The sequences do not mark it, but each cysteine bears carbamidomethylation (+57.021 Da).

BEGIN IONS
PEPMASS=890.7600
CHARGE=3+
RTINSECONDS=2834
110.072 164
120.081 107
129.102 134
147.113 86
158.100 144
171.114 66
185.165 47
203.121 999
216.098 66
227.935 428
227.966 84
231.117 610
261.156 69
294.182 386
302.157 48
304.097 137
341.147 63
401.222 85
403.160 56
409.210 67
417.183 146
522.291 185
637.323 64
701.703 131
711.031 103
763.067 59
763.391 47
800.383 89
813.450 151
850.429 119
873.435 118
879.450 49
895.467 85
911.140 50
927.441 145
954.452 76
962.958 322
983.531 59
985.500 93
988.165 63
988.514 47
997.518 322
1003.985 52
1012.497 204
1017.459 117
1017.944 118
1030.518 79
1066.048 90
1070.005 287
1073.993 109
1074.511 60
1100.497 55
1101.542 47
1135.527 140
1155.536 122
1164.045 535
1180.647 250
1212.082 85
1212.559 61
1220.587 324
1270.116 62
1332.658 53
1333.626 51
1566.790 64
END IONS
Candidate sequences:
- MVIGMDVAASEFYRDGKYDLDFK: 99%
Chemical formula: C120H180N28O37S2
Matched intensity: 61%
Measured neutral mass: 2669.258 Da
Residues the ladder does not order: A9-D15, G16-K17
Annotation: {"120.081": "Imm-F", "129.102": "y1-H2O+", "147.113": "y1+", "171.114": "int(IG)", "203.121": "a2+", "231.117": "b2+", "294.182": "y2+", "302.157": "int(IGM)", "304.097": "int(GMD)", "401.222": "b4+", "409.210": "y3+", "417.183": "int(IGMD)", "522.291": "y4+", "637.323": "y5+", "800.383": "y6+", "927.441": "y15++", "954.452": "y16-NH3++", "962.958": "y16++", "985.500": "y8+", "1003.985": "y17-NH3++", "1012.497": "y17++", "1070.005": "y18++", "1135.527": "y19++", "1155.536": "y20-NH3++", "1164.045": "y20++", "1212.082": "y21-NH3++", "1220.587": "y21++", "1270.116": "y22++"}

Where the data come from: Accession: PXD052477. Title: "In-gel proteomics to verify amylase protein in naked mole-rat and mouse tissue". The study covers Mus musculus and Heterocephalus glaber. Recorded for this sample: extract: in-gel tryptic digest. Proteins were cut into peptides with trypsin. Instrument and fragmentation method: Orbitrap Exploris 480, HCD.